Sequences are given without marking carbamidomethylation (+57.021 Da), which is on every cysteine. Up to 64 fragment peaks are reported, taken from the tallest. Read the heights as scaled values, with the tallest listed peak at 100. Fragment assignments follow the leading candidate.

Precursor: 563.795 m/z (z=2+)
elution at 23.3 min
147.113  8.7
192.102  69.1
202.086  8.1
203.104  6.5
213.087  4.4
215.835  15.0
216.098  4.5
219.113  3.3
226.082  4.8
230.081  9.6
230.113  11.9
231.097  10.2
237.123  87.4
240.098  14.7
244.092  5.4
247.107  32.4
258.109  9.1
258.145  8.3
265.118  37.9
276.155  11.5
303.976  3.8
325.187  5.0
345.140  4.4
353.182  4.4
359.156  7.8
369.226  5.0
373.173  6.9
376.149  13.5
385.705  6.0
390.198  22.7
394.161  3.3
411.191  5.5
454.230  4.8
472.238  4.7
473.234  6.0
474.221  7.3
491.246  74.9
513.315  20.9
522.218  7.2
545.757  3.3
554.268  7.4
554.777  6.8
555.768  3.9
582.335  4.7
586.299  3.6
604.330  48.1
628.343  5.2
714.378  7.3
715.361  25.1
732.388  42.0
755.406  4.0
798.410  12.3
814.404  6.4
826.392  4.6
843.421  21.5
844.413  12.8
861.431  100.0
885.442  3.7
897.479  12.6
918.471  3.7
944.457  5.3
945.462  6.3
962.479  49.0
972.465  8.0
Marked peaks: {"369.226": "y3", "582.335": "y6", "798.410": "y8", "897.479": "y9", "230.113": "b2", "213.087": "b2-NH3"}
Assignment: TQVSEAAAPPR [90%]
Elemental formula: C47H79N15O17 | Matched intensity: 5% | Cleavages seen: 4 of 10 | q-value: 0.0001 | Source protein: Surfeit locus protein 6 (SURF6, Q0VCY3) | Protein positions: 35-45 | Observed mass: 1125.575 Da

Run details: The sample under study is from Bos taurus. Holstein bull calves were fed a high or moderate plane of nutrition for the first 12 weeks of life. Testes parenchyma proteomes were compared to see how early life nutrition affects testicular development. Recorded for this sample: material: testes parenchyma. The digesting enzyme was trypsin. Fragmentation: HCD; instrument: Q Exactive.